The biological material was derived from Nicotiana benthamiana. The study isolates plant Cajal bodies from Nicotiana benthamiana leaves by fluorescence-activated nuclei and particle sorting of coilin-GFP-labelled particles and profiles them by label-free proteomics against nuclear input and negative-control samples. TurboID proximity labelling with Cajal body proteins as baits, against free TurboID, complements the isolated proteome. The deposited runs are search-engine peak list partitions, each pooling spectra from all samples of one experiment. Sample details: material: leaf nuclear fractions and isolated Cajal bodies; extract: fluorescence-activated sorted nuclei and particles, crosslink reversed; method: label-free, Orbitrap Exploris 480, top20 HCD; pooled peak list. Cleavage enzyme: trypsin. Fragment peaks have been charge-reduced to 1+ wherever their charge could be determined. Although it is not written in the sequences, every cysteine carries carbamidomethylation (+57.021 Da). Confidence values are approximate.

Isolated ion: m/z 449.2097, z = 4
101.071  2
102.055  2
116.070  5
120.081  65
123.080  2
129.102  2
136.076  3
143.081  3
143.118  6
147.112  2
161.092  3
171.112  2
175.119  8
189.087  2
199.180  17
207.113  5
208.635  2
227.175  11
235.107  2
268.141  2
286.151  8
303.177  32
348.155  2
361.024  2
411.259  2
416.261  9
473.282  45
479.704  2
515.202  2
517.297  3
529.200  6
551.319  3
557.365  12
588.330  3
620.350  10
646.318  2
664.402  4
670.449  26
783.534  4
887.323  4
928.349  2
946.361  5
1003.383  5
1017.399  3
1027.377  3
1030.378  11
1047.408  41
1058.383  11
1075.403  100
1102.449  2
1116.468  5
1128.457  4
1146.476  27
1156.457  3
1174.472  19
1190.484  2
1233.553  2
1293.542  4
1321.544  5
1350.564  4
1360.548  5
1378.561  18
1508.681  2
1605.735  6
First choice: STPFQPYSEVFGLQR + a calcium ion in place of two protons (+37.947 Da) (site open)
Reliability: probable
Precursor neutral mass: 1792.810 Da
Assignments: Imm-Q at 101.071 | Imm-F at 120.081 | Imm-Y at 136.076 | int(GL-CO) at 143.118 | a2 at 161.092 | int(GL) at 171.112 | y1 at 175.119 | b2 at 189.087 | y3(2+) at 208.635 | y2-NH3 at 286.151 | y2 at 303.177 | int(PYS) at 348.155 | y3 at 416.261 | y4 at 473.282 | y5 at 620.350 | a9 at 1047.408 | b9-NH3 at 1058.383 | b9 at 1075.403 | a10 at 1146.476 | b10-H2O at 1156.457 | b10 at 1174.472 | y10 at 1233.553 | a11 at 1293.542 | b11 at 1321.544 | a12 at 1350.564 | b12-H2O at 1360.548 | b12 at 1378.561 | y12 at 1508.681 | y13 at 1605.735